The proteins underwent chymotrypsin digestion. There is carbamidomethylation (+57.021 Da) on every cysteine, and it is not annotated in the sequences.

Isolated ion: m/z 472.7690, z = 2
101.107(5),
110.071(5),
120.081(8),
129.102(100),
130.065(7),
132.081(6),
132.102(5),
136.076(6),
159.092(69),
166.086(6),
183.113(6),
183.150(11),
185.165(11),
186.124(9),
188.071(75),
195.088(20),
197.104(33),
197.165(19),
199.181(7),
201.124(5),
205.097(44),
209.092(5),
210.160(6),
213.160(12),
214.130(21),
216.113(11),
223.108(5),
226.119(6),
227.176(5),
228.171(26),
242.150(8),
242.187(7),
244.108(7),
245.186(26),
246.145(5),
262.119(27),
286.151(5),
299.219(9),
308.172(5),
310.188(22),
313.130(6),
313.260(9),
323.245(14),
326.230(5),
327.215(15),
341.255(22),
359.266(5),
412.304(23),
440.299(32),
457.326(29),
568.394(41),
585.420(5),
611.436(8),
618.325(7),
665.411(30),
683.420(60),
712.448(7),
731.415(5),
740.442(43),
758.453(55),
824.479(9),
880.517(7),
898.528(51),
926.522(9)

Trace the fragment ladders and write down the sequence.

For precursor m/z 472.7690 and charge 2+: neutral mass 943.523 Da.

y ladder, starting at 19.018 for water plus a proton, read from the C-terminus:
y1 205.097: +186.079 = W
y2 262.119: +57.022 = G
y 618.325: +356.206 = a gap, not read here
y 731.415: +113.090 = L/I
Last y ion to whole peptide (MH+): 213.12 = a gap that may be G + R, or N + V (this step gives no order)

b series, N-terminal residue first, counted from a proton (1.007):
b2 214.130: +213.123 = a gap that may be G + R, or N + V (this step gives no order)
b3 327.215: +113.085 = L/I
b4 440.299: +113.084 = L/I
b5 568.394: +128.095 = K
b6 683.420: +115.026 = D
b7 740.442: +57.022 = G
Going from the last b ion to the whole peptide (MH+ minus water): 186.08 = W

From these steps alone: {213.123}LLKDGW. Read L as L or I.

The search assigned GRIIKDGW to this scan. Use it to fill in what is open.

213.123 Da is GR, whose residues add up to 213.123.
The whole peptide comes to 943.524 Da, against 943.523 measured.

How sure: very strong, 99%
Ions assigned:
205.10  y1
262.12  y2
618.33  y5
731.42  y6
214.13  b2
327.22  b3
440.30  b4
568.39  b5
683.42  b6
740.44  b7
244.11  y2-H2O
197.10  b2-NH3
310.19  b3-NH3
665.41  b6-H2O
299.22  a3
412.30  a4
712.45  a7
101.11  imm K
159.09  imm W